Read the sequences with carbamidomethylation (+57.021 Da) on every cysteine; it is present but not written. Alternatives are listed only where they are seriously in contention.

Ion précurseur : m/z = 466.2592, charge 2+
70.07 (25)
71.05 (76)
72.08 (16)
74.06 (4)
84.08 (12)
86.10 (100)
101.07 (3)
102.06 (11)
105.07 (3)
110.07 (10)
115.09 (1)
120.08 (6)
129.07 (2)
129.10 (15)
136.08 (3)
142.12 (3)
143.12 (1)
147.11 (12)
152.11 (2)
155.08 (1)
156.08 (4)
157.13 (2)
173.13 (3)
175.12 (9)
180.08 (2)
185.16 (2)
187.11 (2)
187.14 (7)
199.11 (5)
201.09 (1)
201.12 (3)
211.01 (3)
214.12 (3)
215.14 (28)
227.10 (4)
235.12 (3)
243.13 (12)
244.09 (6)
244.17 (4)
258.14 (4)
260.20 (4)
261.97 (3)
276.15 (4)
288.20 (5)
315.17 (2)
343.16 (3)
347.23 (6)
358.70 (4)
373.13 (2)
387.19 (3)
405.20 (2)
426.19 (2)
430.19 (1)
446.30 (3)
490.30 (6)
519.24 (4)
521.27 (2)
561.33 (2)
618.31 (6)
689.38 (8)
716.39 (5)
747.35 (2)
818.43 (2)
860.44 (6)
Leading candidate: LEGADVSLK
Confidence in the match: 99%
Mods: none
Theoretical neutral mass: 930.5022 Da
Explained intensity: 48%
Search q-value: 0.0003
From protein: AHNAK nucleoprotein (AHNAK, A0A8C0MJ24)
Fragment ions:
| m/z | ion |
|---|---|
| 72.08 | Imm-V |
| 84.08 | Imm-K-NH3 |
| 86.10 | Imm-L/I |
| 102.06 | Imm-E |
| 129.10 | y1-H2O |
| 147.11 | y1 |
| 215.14 | a2 |
| 243.13 | b2 |
| 244.09 | int(GAD) |
| 260.20 | y2 |
| 343.16 | int(GADV) |
| 347.23 | y3 |
| 373.13 | int(EGAD) |
| 446.30 | y4 |
| 561.33 | y5 |
| 689.38 | y7 |
| 818.43 | y8 |

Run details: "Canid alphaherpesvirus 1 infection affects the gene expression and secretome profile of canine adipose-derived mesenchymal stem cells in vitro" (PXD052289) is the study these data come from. The sample material stems from Canis lupus familiaris. Digestion of the proteins employed trypsin. Analysis was carried out on Q Exactive Plus.